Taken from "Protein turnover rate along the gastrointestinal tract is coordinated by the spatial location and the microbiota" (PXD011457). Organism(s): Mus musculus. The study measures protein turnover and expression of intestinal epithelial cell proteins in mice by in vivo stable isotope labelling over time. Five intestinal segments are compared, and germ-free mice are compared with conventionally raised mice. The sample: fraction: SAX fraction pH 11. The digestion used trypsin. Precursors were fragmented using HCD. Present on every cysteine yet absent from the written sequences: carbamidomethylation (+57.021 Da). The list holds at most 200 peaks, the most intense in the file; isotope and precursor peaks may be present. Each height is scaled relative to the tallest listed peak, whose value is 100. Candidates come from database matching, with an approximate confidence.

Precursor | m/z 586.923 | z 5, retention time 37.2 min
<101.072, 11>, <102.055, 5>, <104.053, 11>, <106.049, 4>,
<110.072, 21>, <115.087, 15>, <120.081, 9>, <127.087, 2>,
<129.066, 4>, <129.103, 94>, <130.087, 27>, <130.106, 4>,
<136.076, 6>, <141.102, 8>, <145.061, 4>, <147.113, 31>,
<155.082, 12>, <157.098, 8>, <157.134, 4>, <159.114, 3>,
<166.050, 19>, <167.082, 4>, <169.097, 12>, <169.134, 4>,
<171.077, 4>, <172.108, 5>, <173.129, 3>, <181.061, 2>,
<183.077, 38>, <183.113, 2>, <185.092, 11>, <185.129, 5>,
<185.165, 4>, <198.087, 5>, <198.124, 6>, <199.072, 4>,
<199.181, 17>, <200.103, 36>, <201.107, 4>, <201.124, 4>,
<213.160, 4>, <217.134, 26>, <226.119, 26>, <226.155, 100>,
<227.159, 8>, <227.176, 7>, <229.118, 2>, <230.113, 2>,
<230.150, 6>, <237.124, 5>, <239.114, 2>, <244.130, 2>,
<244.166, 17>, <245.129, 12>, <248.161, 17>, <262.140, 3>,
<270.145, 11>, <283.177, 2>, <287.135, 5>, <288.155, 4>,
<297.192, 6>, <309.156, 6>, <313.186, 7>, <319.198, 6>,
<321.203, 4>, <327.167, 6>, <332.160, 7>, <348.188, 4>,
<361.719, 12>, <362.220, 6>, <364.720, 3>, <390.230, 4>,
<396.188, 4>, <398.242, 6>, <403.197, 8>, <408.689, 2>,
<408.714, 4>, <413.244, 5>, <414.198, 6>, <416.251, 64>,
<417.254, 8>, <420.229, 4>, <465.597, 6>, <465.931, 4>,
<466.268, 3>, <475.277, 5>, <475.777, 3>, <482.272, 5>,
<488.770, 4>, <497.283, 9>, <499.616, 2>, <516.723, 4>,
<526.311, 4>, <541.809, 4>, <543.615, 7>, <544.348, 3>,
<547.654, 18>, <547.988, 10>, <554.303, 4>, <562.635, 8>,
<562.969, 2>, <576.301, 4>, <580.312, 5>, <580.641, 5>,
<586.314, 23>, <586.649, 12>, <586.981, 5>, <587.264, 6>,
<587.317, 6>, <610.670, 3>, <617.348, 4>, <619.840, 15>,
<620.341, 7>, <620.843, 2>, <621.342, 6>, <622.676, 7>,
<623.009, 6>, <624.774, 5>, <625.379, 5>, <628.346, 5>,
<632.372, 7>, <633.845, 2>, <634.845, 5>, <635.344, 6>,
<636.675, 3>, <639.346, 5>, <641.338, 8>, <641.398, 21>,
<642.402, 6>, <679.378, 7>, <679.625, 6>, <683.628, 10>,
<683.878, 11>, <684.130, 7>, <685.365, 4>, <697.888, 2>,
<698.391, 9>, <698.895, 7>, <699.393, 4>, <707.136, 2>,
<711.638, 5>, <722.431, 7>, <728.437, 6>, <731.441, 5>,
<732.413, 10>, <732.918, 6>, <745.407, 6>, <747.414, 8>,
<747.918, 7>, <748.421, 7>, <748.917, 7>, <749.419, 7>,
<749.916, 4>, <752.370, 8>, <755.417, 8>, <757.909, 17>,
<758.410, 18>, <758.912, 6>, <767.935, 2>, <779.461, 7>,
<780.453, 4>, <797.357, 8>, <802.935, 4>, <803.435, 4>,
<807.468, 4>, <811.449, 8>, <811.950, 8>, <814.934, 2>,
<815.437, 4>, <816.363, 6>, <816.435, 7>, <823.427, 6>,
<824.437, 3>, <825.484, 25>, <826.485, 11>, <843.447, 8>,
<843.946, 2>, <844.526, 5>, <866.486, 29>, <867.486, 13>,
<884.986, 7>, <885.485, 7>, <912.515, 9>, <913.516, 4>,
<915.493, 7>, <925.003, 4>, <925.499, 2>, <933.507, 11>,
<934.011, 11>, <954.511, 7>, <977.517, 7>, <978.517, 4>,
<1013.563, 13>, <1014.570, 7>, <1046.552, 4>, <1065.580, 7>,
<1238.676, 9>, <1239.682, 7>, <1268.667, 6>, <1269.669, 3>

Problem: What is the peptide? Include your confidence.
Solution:
1. AQSGPVRSGPKPFSAPKPQTSPSPKPATK - firm, 99%

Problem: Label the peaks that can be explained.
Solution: 101.072 imm(Q), 120.081 imm(F), 129.103 y1-H2O, 130.087 y1-NH3, 130.106 y1-H2O isotope, 147.113 y1, 172.108 a2, 183.077 b2-NH3, 200.103 b2, 201.107 b2 isotope, 230.150 y2-H2O, 248.161 y2, 270.145 int PAT, 283.177 int GPK, 287.135 b3, 297.192 int APK, 309.156 int PQT-H2O, 313.186 int SPK, 319.198 y3, 321.203 y6^2, 327.167 int PQT, 332.160 int PFS, 364.720 y7^2, 398.242 y4-H2O, 403.197 int PFSA, 413.244 y8^2, 414.198 int PQTS, 416.251 y4, 417.254 y4 isotope, 497.283 int PVRSG, 544.348 y5, 619.840 y12^2, 620.341 y12^2 isotope, 620.843 y12^2 2nd isotope, 622.676 y18^3, 623.009 y18^3 isotope, 628.346 int PKPFSA, 639.346 int PKPQTS, 641.398 y6, 642.402 y6 isotope, 728.437 y7, 732.413 y14^2, 732.918 y14^2 isotope, 767.935 y15^2, 802.935 y16-NH3^2, 803.435 y16-NH3^2 isotope, 807.468 y8-H2O, 811.449 y16^2, 811.950 y16^2 isotope, 825.484 y8, 826.485 y8 isotope, 884.986 y17^2, 885.485 y17^2 isotope, 912.515 y9, 913.516 y9 isotope, 925.003 y18-NH3^2, 925.499 y18-NH3^2 isotope, 933.507 y18^2, 934.011 y18^2 isotope, 1013.563 y10, 1014.570 y10 isotope, 1065.580 b11, 1238.676 y12, 1239.682 y12 isotope

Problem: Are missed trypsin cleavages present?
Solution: The peptide has 1, after R7.

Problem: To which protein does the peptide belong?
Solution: Adenylyl cyclase-associated protein 1 (Cap1, P40124), residues 287 to 315.

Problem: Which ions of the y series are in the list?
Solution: y1, y2, y3, y4, y5, y6, y7, y8, y9, y10, y12, y14, y15, y16, y17 and y18.